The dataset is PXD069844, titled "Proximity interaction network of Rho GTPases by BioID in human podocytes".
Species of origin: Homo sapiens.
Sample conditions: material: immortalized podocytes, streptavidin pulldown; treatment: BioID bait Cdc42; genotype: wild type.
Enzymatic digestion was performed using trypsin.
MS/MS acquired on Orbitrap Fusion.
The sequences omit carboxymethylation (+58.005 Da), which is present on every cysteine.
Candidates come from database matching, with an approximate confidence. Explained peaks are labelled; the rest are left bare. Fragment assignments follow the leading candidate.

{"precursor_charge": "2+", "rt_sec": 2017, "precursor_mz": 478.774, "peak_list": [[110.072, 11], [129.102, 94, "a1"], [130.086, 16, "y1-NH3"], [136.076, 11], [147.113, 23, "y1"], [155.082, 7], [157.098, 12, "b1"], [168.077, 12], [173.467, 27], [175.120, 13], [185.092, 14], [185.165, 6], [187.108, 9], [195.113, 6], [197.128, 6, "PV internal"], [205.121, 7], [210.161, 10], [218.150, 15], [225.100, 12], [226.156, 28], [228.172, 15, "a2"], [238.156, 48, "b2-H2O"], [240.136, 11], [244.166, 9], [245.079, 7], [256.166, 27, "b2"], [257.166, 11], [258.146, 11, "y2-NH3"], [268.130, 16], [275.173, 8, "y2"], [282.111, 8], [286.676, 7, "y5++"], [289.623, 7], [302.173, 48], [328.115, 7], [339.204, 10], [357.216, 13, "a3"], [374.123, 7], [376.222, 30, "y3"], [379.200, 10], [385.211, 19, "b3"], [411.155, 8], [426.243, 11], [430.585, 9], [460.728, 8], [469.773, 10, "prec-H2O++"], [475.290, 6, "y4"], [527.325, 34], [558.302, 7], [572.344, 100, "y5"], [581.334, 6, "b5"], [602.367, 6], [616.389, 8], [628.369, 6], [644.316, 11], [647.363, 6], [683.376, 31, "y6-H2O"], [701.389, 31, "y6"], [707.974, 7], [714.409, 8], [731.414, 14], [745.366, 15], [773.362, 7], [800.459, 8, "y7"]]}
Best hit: (+27.99)-KVEPVTQK
Estimated confidence: strong, 85%
Alternatives: another sequence or form, very weak, 15%
Molecular formula: C42H73N11O14
Calculated mass: 955.5338 Da
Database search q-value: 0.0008
From protein: Band 4.1-like protein 2 (EPB41L2, O43491)
Protein positions: 725-732
Species: Homo sapiens
Stretches of unproven order: none